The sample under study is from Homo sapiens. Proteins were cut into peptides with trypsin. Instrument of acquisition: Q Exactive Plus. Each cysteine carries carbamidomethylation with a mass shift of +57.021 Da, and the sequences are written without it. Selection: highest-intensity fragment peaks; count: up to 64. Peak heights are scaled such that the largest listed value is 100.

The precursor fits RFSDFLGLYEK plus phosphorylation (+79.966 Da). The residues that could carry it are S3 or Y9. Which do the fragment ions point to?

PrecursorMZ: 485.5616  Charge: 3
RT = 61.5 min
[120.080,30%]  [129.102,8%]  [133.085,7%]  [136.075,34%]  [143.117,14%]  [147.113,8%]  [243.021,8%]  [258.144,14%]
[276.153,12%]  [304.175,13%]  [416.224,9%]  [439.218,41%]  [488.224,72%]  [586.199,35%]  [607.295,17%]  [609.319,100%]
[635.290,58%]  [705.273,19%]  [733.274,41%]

Site assignment: S3 (RFS(ph)DFLGLYEK). The signal assigned to y3 at 439.218, y5 at 609.319 and b5 at 733.274 is compatible with S3 and not with Y9.

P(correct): 0.99
Ion assignments:
120.080  Imm-F
129.102  y1-H2O
136.075  Imm-Y
147.113  y1
258.144  y2-H2O
276.153  y2
304.175  b2
439.218  y3
488.224  b4-H3PO4
586.199  b4
609.319  y5
635.290  b5-H3PO4
705.273  a5
733.274  b5